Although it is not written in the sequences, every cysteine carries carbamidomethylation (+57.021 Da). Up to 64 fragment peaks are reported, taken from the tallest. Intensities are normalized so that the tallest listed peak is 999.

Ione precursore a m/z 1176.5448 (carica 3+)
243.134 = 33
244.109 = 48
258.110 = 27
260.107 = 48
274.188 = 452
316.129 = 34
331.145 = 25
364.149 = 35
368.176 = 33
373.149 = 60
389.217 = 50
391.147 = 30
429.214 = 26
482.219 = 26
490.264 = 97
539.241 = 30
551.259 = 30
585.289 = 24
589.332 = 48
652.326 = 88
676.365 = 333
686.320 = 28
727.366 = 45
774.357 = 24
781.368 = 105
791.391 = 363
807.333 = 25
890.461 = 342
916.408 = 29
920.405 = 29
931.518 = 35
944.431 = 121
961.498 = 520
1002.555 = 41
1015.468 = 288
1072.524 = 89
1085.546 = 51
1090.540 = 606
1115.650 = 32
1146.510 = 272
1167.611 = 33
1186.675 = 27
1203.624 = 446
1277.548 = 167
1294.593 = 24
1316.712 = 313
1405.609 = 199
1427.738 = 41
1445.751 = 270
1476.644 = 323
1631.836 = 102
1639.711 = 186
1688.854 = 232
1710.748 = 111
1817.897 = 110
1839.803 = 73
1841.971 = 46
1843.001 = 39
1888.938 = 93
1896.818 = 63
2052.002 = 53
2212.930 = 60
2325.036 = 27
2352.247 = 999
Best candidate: MVHNGIEYAMMQAYAEGWELLEAVDSVTDVR [99%]
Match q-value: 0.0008 | From protein: 6-phosphogluconate dehydrogenase, decarboxylating (gnd, A0ABY3Z2N1) | Residues: 165-195 | Taxon: Streptomyces rimosus
Matched peaks:
243.134 = 33 <int(IE)>
244.109 = 48 <int(GW)>
258.110 = 27 <int(AEG)>
260.107 = 48 <int(MQ)>
274.188 = 452 <y2>
316.129 = 34 <int(WE)>
331.145 = 25 <int(MQA)>
364.149 = 35 <int(EYA)>
368.176 = 33 <b3>
373.149 = 60 <int(EGW)>
389.217 = 50 <y3>
391.147 = 30 <int(MMQ)>
429.214 = 26 <int(WEL)>
482.219 = 26 <b4>
490.264 = 97 <y4>
539.241 = 30 <b5>
551.259 = 30 <none>
585.289 = 24 <none>
589.332 = 48 <y5>
652.326 = 88 <b6>
676.365 = 333 <y6>
686.320 = 28 <none>
727.366 = 45 <none>
774.357 = 24 <none>
781.368 = 105 <b7>
791.391 = 363 <y7>
807.333 = 25 <none>
890.461 = 342 <y8>
916.408 = 29 <none>
920.405 = 29 <b16++>
931.518 = 35 <none>
944.431 = 121 <b8>
961.498 = 520 <y9>
1002.555 = 41 <none>
1015.468 = 288 <b9>
1072.524 = 89 <y10-H2O>
1085.546 = 51 <none>
1090.540 = 606 <y10>
1115.650 = 32 <none>
1146.510 = 272 <b10>
1167.611 = 33 <none>
1186.675 = 27 <none>
1203.624 = 446 <y11>
1277.548 = 167 <b11>
1294.593 = 24 <none>
1316.712 = 313 <y12>
1405.609 = 199 <b12>
1427.738 = 41 <y13-H2O>
1445.751 = 270 <y13>
1476.644 = 323 <b13>
1631.836 = 102 <y14>
1639.711 = 186 <b14>
1688.854 = 232 <y15>
1710.748 = 111 <b15>
1817.897 = 110 <y16>
1839.803 = 73 <b16>
1841.971 = 46 <none>
1843.001 = 39 <none>
1888.938 = 93 <y17>
1896.818 = 63 <b17>
2052.002 = 53 <y18>
2212.930 = 60 <none>
2325.036 = 27 <b20>
2352.247 = 999 <none>

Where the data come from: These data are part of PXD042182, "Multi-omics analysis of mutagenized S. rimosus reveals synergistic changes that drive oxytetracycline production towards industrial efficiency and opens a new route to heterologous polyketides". Species: Streptomyces rimosus subsp. rimosus. Sample details: material: cells. Protein cleavage by trypsin. Acquisition instrument: Q Exactive HF. The software merged each recognised isotope cluster into one peak at charge 1.